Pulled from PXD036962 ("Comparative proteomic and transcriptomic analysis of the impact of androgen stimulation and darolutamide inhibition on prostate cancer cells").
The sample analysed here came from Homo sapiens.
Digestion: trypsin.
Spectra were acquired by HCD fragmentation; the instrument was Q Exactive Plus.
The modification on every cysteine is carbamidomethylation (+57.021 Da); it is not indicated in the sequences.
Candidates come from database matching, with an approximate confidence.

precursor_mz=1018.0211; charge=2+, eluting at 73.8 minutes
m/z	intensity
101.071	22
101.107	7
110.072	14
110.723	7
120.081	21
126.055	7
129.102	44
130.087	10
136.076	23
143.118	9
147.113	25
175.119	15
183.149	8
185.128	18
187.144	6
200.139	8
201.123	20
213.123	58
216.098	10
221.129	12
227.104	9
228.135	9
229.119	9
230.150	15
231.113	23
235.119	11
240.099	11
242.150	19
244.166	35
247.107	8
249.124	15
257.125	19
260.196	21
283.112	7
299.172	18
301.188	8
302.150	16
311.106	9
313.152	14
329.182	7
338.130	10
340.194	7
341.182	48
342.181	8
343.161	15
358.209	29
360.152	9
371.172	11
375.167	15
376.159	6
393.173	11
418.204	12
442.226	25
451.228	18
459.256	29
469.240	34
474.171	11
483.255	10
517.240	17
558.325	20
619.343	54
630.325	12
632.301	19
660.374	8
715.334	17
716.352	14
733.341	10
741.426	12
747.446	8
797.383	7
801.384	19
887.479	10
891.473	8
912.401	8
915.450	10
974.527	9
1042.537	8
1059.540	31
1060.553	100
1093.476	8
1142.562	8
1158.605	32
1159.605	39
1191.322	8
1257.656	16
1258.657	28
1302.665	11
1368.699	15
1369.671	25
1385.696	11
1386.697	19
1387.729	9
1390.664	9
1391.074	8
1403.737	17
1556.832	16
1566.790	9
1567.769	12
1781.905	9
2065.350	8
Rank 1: [+27.9949]-ALQQYTLEPSEKPFDLK
Confidence: 90%
Modifications: formylation on the N-terminus
Bonds covered: 10 of 16
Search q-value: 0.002
Source protein: Coatomer subunit gamma-1 (COPG1, Q9Y678)
Precursor neutral mass: 2034.028 Da
Residues the ladder does not order: A1-L2, L7-E8, P9-E11, P13-D15
Assignments:
101.071,immonium Q
101.107,immonium K
120.081,immonium F
129.102,y(1)-H2O
130.087,y(1)-NH3
136.076,immonium Y
147.113,y(1)
185.128,a(2)
213.123,b(2)
260.196,y(2)
341.182,b(3)
360.152,int. PFD
375.167,int. QYT-H2O
393.173,int. QYT
442.226,int. PSEK
451.228,b(4)-H2O
469.240,b(4)
619.343,y(5)
632.301,b(5)
715.334,b(6)-H2O
733.341,b(6)
747.446,y(6)
1042.537,y(9)-H2O
1060.553,y(9)
1386.697,y(12)-NH3
1403.737,y(12)
1566.790,y(13)